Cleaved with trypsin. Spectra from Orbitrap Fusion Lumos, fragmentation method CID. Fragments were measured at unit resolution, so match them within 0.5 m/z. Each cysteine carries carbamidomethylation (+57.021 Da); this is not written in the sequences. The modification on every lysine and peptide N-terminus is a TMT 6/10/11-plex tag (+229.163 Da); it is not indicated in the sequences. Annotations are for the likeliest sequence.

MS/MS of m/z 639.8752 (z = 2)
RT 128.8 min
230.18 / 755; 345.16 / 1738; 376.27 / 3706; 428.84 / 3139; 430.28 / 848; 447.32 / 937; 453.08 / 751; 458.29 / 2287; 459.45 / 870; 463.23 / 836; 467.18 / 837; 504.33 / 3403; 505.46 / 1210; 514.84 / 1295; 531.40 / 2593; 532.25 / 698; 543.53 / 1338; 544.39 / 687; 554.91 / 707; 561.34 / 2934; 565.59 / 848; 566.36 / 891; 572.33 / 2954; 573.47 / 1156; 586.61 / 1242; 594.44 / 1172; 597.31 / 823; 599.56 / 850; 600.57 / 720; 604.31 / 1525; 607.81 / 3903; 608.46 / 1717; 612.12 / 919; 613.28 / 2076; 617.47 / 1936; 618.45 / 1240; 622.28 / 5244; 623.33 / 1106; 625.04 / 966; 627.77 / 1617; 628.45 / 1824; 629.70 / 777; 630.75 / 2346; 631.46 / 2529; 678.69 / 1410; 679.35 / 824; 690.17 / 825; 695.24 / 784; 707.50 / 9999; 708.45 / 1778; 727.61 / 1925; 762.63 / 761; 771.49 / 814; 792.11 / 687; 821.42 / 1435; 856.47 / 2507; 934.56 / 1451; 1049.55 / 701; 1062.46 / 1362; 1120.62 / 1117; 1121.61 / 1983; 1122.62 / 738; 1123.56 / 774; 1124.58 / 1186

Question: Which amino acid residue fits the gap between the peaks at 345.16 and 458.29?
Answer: Spacing 113.13 -> leucine or isoleucine (L/I), residue mass 113.08.

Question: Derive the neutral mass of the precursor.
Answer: Taking the proton mass 1.00728 off the m/z and then multiplying by 2 gives 1277.736 Da.

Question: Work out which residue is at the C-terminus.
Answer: The residue is lysine (K).

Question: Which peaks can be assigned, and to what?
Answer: 376.27 [y_1 +K], 463.23 [y_2 +S], 707.50 [y_4 +PF], 821.42 [y_5 +N], 934.56 [y_6 +I], 345.16 [b_1 +D], 458.29 [b_2 +I], 572.33 [b_3 +N], 430.28 [a_2], 630.75 [precursor-H2O^2], 459.45 [b_2 M+1], 573.47 [b_3 M+1], 708.45 [y_4 M+1]

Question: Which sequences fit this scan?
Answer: DINPFSK [probable, 95%]

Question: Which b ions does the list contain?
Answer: b1, b2 and b3.